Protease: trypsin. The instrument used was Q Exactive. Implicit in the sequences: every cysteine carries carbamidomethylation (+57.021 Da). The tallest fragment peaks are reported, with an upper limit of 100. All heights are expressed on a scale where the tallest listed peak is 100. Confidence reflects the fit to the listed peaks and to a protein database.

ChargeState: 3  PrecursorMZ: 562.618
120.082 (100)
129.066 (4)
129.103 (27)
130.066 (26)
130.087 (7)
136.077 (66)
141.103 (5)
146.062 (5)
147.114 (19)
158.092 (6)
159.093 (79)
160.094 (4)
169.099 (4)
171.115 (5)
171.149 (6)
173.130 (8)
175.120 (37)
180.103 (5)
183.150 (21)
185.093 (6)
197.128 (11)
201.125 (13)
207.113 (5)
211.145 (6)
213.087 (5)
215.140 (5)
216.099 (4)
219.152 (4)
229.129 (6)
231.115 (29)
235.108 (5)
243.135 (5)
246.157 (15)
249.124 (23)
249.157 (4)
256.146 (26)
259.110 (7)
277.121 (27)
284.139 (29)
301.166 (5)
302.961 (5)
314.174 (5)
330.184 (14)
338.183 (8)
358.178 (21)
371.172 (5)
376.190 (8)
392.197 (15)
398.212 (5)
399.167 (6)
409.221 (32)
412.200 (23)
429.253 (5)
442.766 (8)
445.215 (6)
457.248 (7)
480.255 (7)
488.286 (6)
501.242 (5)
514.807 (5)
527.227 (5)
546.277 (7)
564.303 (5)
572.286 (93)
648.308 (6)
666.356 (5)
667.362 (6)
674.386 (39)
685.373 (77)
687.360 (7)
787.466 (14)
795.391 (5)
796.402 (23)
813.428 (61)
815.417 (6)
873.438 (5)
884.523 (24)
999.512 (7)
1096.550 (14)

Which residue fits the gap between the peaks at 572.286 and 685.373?
The step is 113.087; leucine or isoleucine (L/I) has residue mass 113.084 and matches it.

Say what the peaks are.
ion	m/z
imm F	120.082
imm Y	136.077
y1-NH3	158.092
imm W	159.093
y1	175.120
int(DP-CO)	185.093
int(YA-CO)	207.113
int(DP)	213.087
y2-NH3	229.129
int(YA)	235.108
y2	246.157
a2	249.124
int(PW-CO)	256.146
b2-H2O	259.110
b2	277.121
int(PW)	284.139
int(VVD)	314.174
b3-H2O	358.178
b3	376.190
y3-NH3	392.197
int(DPW)	399.167
y3	409.221
int(PWQ)	412.200
b4-H2O	457.248
int(DPWQ)	527.227
y4	572.286
y5	685.373
y6-NH3	796.402
y6	813.428
y7	999.512
y8	1096.550

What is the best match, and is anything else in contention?
EFVVDPWQIYYAR [99%]

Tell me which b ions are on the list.
b2 and b3.

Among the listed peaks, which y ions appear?
y1, y2, y3, y4, y5, y6, y7 and y8.

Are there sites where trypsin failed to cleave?
Count: 0.

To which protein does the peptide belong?
Indole-3-glycerol phosphate synthase, chloroplastic (IGPS, P49572), residues 249 to 261 (shared; other genes: 3).